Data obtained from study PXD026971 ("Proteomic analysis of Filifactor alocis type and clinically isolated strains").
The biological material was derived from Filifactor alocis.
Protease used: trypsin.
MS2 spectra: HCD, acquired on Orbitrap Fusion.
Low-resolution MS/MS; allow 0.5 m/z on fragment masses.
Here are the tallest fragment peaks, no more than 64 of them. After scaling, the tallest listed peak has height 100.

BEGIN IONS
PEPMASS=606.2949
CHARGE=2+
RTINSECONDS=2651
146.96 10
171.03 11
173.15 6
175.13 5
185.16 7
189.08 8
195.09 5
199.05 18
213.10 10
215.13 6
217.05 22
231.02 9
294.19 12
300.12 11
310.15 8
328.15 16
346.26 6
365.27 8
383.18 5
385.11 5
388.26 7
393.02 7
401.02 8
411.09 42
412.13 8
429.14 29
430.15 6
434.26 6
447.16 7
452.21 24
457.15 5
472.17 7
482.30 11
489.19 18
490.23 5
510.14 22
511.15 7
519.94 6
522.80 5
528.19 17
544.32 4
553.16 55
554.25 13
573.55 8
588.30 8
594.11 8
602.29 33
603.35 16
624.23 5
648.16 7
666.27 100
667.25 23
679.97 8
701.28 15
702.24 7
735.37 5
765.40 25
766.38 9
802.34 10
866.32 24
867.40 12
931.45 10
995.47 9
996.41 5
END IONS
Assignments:
* 146.96 = y1 +K
* 294.19 = y2 +M[Oxidation]
* 365.27 = y3 +A
* 452.21 = y4 +S
* 553.16 = y5 +T
* 666.27 = y6 +I
* 765.40 = y7 +V
* 383.18 = y7^2
* 866.32 = y8 +T
* 995.47 = y9 +E
* 217.05 = b2 +ES
* 447.16 = b4 +ET
* 199.05 = b2-18
* 328.15 = b3-18
* 429.14 = b4-18
* 528.19 = b5-18
* 189.08 = a2
* 430.15 = b4-18 isotope
* 554.25 = y5 isotope
* 667.25 = y6 isotope
* 766.38 = y7 isotope
* 867.40 = y8 isotope
* 996.41 = y9 isotope
Leading candidate: ESETVITSAM[Oxidation]K
Estimated probability: 99%
Formula: C49H86N12O21S
Calculated mass: 1210.5751 Da
Bonds covered: 9 of 10
Source protein: Basic membrane protein (HMPREF0389_01008, D6GQN3)
Location: 273-283
Protein's organism: Filifactor alocis
Residues the ladder does not order: E1-S2